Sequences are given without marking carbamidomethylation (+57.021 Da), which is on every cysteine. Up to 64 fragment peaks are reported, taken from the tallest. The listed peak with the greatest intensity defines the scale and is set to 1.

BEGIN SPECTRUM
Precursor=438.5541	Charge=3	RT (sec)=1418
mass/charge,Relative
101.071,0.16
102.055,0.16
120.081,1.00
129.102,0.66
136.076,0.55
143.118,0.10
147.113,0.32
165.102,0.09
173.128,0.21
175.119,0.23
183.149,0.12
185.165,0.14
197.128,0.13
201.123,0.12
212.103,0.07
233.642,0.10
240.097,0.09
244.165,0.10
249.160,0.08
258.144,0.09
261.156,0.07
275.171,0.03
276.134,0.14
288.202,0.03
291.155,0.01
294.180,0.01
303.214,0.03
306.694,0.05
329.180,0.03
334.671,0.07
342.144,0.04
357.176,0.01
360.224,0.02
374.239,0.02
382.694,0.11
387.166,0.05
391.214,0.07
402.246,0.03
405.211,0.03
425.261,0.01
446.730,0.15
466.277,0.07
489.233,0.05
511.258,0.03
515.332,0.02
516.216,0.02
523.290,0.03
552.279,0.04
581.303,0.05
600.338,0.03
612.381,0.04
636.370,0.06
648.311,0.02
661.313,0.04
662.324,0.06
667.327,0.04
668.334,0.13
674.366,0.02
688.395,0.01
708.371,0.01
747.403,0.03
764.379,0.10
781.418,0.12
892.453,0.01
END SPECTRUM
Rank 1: EQFQLSDYKR, almost certain, 99%
Mods: none; Calculated monoisotopic mass: 1312.6412 Da; Precursor error: -0.5 ppm; Explained intensity: 54%; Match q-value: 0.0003; Precursor neutral mass: 1312.640 Da; Order not shown by the fragments: E1-Q4
Labelled peaks: imm. Q 101.071 | a1 102.055 | imm. F 120.081 | imm. Y 136.076 | int. LS-CO 173.128 | y1 175.119 | int. LS 201.123 | y3++ 233.642 | b2-H2O 240.097 | int. QF 276.134 | y4++ 291.155 | y2 303.214 | int. QLS 329.180 | y5++ 334.671 | b3-H2O 387.166 | y6++ 391.214 | y7-NH3++ 446.730 | y3 466.277 | y4 581.303 | y5 668.334 | y6 781.418 | y7-NH3 892.453

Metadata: Enzyme: trypsin. The mass spectrometer used for acquisition was Q Exactive HF.